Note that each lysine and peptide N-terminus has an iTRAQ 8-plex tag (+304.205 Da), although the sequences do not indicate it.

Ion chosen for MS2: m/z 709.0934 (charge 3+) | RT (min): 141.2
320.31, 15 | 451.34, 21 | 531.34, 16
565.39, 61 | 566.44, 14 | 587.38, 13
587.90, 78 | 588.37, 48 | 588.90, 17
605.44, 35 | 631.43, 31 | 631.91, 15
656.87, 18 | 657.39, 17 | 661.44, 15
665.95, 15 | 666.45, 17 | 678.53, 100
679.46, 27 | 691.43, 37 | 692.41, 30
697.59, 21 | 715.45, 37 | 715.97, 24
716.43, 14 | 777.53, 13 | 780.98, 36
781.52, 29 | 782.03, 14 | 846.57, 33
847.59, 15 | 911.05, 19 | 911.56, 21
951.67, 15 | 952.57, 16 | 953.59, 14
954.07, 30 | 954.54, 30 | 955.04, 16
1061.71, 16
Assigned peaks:
| m/z | ion |
|---|---|
| 451.34 | y1 +K |
| 565.39 | y2 +N |
| 678.53 | y3 +I |
| 777.53 | y4 +V |
| 951.67 | y6 +SS |
| 846.57 | b5 |
| 1061.71 | b7 +SQ |
| 531.34 | b7^2+ |
| 587.90 | b8^2+ +L |
| 631.43 | b9^2+ +S |
| 780.98 | b12^2+ +SVI |
| 661.44 | y3-NH3 |
| 665.95 | b10-H2O^2+ |
| 715.45 | b11-H2O^2+ |
| 566.44 | y2 M+1 |
| 679.46 | y3 M+1 |
| 847.59 | b5 M+1 |
Proposed peptide: DLTLVSQLSSVINK (very strong, 99%)
Monoisotopic mass: 2124.2615 Da | Mass error: -1.5 ppm | Intensity explained: 52% | Cleavages seen: 8 of 13 | Protein match: PHD finger protein 20-like protein 1 (Phf20l1, Q8CCJ9) | Residues: 379-392 | Residues the ladder does not order: D1-V5, S6-Q7

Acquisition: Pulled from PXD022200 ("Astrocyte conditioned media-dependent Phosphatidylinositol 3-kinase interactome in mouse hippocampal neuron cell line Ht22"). The sample originates from Mus musculus. Conditions of this sample: strain: Ht22; material: cells; extract: PI3K p85 immunoprecipitate; mixed channels: astrocyte conditioned media x3, cell-free media x3, blocking-peptide negative control. Digested with trypsin. Instrument: Orbitrap Fusion; fragmentation: CID. Fragments were measured at unit resolution, so match them within 0.5 m/z.